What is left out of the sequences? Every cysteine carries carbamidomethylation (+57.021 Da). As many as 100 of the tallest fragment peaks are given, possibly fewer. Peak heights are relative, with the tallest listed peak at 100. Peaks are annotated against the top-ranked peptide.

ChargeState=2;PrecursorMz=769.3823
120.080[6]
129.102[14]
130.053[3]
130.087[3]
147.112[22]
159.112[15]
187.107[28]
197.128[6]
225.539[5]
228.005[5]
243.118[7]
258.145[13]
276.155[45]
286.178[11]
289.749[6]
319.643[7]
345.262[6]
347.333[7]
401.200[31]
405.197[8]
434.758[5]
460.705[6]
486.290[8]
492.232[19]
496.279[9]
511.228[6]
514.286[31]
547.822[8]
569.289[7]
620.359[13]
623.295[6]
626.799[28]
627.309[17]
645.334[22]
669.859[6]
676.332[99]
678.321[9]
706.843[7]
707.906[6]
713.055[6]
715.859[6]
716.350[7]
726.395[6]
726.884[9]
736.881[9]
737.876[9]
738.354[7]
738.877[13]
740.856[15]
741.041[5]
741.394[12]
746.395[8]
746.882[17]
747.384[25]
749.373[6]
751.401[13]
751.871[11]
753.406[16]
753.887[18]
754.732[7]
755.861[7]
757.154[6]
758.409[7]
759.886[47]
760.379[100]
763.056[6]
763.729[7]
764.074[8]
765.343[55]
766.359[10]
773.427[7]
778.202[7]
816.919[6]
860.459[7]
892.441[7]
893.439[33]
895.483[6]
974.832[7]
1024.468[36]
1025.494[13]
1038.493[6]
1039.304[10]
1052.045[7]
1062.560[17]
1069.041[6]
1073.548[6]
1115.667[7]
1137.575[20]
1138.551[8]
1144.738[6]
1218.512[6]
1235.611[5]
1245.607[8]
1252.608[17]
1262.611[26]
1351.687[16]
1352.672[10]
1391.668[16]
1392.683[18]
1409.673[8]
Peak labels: 147.11 y1, 276.16 y2, 405.20 y3, 492.23 y4, 678.32 y5, 765.34 y6, 893.44 y7, 1024.47 y8, 1137.58 y9, 569.29 y9 2+, 1252.61 y10, 626.80 y10 2+, 676.33 y11 2+, 187.11 b2, 286.18 b3, 401.20 b4, 514.29 b5, 645.33 b6, 773.43 b7, 860.46 b8, 1262.61 b11, 1391.67 b12, 129.10 y1-H2O, 130.09 y1-NH3, 258.15 y2-H2O, 496.28 b5-H2O, 627.31 b6-H2O, 1245.61 b11-NH3, 623.30 b11-NH3 2+, 159.11 a2, 486.29 a5, 760.38 precursor-H2O 2+
Candidate peptides:
- SVVDLMKSWSEEK (99%)
Modified residues: none
Monoisotopic mass: 1536.7494 Da
Mass error: +0.4 ppm
Matched intensity: 55%
Bonds covered: 11 of 12
Precursor neutral mass: 1536.750 Da
Order not fixed by the main ion series: S1-V2

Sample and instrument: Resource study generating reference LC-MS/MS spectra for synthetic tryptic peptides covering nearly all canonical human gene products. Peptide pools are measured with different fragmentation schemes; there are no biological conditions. Conditions of this sample: run type: standard. The method of fragmentation was HCD. No biological sample was used; the peptides were synthesised.